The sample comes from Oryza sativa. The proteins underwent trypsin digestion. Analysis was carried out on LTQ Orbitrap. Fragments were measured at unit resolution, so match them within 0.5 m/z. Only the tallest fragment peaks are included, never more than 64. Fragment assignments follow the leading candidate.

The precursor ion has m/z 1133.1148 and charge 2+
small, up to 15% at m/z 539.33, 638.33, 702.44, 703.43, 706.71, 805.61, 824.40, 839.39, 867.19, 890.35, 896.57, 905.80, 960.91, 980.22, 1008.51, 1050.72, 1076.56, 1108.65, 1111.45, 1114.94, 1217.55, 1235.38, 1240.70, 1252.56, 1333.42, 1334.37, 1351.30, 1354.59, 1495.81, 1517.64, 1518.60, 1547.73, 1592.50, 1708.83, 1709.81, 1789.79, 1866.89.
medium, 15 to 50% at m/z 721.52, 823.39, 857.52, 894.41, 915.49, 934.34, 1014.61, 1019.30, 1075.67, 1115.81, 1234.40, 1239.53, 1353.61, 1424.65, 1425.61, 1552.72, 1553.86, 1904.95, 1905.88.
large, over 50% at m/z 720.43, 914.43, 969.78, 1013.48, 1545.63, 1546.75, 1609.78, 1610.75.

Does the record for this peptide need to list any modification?
Modifications to report: none.

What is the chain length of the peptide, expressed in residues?
23 residues long.

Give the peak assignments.
mz,ion
720.43,y6
857.52,y7
914.43,y8
1013.48,y9
1239.53,y11
1353.61,y12
1424.65,y13
1495.81,y14
1552.72,y15
1609.78,y16
805.61,y16++
1708.83,y17
1866.89,y19
969.78,y20++
1019.30,y21++
1075.67,y22++
1252.56,b14
1545.63,b17
1789.79,b19
1904.95,b20
839.39,y7-H2O
539.33,b6-H2O
638.33,b7-H2O
823.39,b10-H2O
894.41,b11-H2O
1008.51,b12-H2O
1111.45,a13
721.52,y6 M+1
824.40,b10-H2O M+1
915.49,y8 M+1
1014.61,y9 M+1
1240.70,y11 M+1
1354.59,y12 M+1
1425.61,y13 M+1
1546.75,b17 M+1
1553.86,y15 M+1
1610.75,y16 M+1
1709.81,y17 M+1
1905.88,b20 M+1

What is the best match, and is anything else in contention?
1) DLVAGTVGGAANLIVGHPFDTIK	0.99

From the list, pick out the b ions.
b14, b17, b19 and b20.

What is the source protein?
Os10g0573800 protein (Os10g0573800, A3C7K0), residues 7 to 29.

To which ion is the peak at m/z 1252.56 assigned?
The peak at m/z 1252.56 belongs to b14, i.e. the first 14 residues (DLVAGTVGGAANLI), charge 1+.